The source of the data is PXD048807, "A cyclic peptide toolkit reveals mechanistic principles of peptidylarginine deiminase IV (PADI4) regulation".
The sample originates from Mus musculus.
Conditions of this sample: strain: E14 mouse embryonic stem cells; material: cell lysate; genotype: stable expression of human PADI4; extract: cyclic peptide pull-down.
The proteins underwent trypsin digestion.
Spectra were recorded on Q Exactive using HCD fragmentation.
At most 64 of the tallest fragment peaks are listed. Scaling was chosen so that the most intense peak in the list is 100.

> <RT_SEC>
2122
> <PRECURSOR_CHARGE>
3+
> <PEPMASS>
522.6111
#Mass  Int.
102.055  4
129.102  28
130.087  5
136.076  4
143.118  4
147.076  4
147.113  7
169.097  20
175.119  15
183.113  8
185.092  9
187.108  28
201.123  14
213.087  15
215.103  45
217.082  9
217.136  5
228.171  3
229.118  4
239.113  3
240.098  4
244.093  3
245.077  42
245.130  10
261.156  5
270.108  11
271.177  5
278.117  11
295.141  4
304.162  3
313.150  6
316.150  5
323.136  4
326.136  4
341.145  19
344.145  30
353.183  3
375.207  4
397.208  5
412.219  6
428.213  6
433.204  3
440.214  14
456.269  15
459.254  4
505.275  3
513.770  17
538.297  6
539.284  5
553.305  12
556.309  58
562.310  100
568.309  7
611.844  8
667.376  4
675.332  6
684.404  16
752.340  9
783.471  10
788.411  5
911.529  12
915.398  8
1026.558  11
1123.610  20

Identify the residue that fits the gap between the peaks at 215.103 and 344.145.
The residue matching the gap of 129.042 is glutamate (E), residue mass 129.043.

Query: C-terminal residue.
K, that is, lysine.

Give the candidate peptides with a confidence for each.
VDEVPDGAVKPPTNK
ID confidence: 99%
Other candidates: none in contention

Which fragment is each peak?
y1 +K at 147.11, y2 +N at 261.16, y4 +PT at 459.25, y5 +P at 556.31, y6 +K at 684.40, y7 +V at 783.47, y9 +GA at 911.53, y9^2 at 456.27, y10 +D at 1026.56, y11 +P at 1123.61, y11^2 at 562.31, y12^2 +V at 611.84, b2 +VD at 215.10, b3 +E at 344.15, y1-H2O at 129.10, y1-NH3 at 130.09, y5-H2O at 538.30, y5-NH3 at 539.28, y6-NH3 at 667.38, y11-H2O^2 at 553.31, b3-H2O at 326.14, a2 at 187.11, a3 at 316.15, internal-PD-CO at 185.09, internal-EV-CO at 201.12, internal-PD at 213.09, internal-DE-CO at 217.08, internal-VK at 228.17, internal-EV at 229.12, internal-DGA at 244.09, internal-DE at 245.08, internal-PDG at 270.11, internal-PTN-H2O at 295.14, internal-PTN at 313.15, internal-PDGA at 341.15, internal-PDGAV at 440.21, internal-PDGAVK at 568.31, Imm-E at 102.06